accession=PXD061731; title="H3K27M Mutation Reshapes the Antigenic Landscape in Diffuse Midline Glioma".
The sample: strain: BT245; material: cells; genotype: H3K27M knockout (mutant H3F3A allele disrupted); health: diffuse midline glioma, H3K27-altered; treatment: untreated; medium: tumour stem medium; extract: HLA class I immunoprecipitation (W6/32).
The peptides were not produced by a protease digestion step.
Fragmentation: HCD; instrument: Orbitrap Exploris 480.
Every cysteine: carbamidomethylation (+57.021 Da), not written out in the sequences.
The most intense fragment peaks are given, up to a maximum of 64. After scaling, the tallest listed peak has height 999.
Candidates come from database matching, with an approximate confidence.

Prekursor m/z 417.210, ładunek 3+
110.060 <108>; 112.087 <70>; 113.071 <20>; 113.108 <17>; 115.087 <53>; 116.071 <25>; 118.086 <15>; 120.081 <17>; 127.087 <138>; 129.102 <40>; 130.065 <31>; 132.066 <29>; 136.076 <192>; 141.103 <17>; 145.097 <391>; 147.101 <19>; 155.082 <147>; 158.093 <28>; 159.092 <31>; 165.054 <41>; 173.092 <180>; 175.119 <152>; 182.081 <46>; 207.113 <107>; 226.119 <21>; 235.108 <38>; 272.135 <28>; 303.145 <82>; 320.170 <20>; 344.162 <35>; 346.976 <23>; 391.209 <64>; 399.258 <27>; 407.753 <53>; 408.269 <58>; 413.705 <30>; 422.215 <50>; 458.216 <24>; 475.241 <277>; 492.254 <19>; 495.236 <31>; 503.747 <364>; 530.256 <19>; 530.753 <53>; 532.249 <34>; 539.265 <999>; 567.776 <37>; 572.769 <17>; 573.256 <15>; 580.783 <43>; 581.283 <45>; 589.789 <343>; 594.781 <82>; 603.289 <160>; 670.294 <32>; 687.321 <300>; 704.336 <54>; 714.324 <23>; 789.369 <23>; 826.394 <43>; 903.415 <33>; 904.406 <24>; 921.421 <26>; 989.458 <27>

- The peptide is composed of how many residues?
  The peptide has 10 residues.

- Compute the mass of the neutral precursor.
  In daltons, 1248.608, from (m/z − 1.00728) × 3.

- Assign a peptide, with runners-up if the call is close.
  ATAYRPDWNR (very strong, 99%)

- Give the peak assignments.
  175.119  y1
475.241  y3
687.321  y5
344.162  y5^2
422.215  y6^2
503.747  y7^2
539.265  y8^2
589.789  y9^2
173.092  b2
158.093  y1-NH3
272.135  y2-NH3
458.216  y3-NH3
670.294  y5-NH3
826.394  y6-NH3
413.705  y6-NH3^2
989.458  y7-NH3
495.236  y7-NH3^2
530.256  y8-H2O^2
530.753  y8-NH3^2
580.783  y9-H2O^2
155.082  b2-H2O
226.119  b3-H2O
145.097  a2
207.113  int. AY-CO
235.108  int. AY
320.170  int. YR
391.209  int. AYR
492.254  int. TAYR
532.249  int. YRPD
112.087  Imm-R-NH3
136.076  Imm-Y
159.092  Imm-W
581.283  y9-H2O^2 M+1

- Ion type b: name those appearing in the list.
  b2.

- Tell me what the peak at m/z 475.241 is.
  The ion at m/z 475.241 is y3, corresponding to the last 3 residues (WNR), charge 1+.

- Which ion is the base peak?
  m/z 539.265 is due to y8^2, that is, the last 8 residues (AYRPDWNR), charge 2+.